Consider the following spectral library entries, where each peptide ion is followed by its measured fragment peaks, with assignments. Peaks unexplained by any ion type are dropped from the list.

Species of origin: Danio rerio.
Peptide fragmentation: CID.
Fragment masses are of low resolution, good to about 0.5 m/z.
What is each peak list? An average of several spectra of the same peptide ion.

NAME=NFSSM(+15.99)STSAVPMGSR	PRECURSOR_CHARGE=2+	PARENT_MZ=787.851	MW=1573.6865
          mz       Height          ion
       319.2            2           y3
       547.4          100           y5
       583.2            2           b5
       646.4           12           y6
       647.4            4       y6 M+1
       717.4            5           y7
       718.4            3       y7 M+1
       753.4            2        b7-18
       804.6            5           y8
       858.4            2           b8
       905.6            2           y9
       911.4            3        b9-18
       929.4            4           b9
       930.4            3       b9 M+1
       975.6            7       y10-17
       976.4            3   y10-17 M+1
       992.6           12          y10
      1010.4           14       b10-18
      1011.4           17       b10-17
      1012.4            8   b10-17 M+1
      1028.4           33          b10
      1029.4           16      b10 M+1
      1139.6            2          y11
      1226.6            3          y12
      1227.6            2      y12 M+1
      1256.6            3          b12
//
Match confidence: 99%

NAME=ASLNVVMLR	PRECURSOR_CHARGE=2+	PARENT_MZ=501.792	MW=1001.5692
          mz       Height          ion
       288.2           12           y2
       369.2            4        b4-17
       386.2            7           b4
       419.2           45           y3
       420.2           11       y3 M+1
       422.8           17         y7^2
       467.2           14        b5-18
       468.2           30        b5-17
       469.2            7    b5-17 M+1
       485.2           38           b5
       486.2           11       b5 M+1
       492.8           29 precursor-18^2
       518.4          100           y4
       566.4            8        b6-18
       567.2           10        b6-17
       584.4           12           b6
       585.4            5       b6 M+1
       617.4           20           y5
       618.4            7       y5 M+1
       697.4            4        b7-18
       698.4            6        b7-17
       715.4            6           b7
       731.4           26           y6
       732.4           11       y6 M+1
       810.4            5        b8-18
       828.4            8           b8
       829.4            3       b8 M+1
       844.6            9           y7
       845.6            5       y7 M+1
//
Match confidence: 99%

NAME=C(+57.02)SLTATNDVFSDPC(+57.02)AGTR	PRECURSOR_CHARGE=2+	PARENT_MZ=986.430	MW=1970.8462
          mz       Height          ion
       404.4            6           y4
       643.4            5        y6-18
       661.4          100           y6
       776.4           20           y7
       863.4           28     b8 or y8
       944.4           13        b9-18
       945.4           10    b9-18 M+1
       977.8           27 precursor-18^2
      1010.6           31           y9
      1109.6           16   y10 or b10
      1178.6            5       b11-18
      1294.6            9       b12-17
      1311.6           26          b12
      1439.6           13          y13
      1797.8            4          b17
//
Match confidence: 99%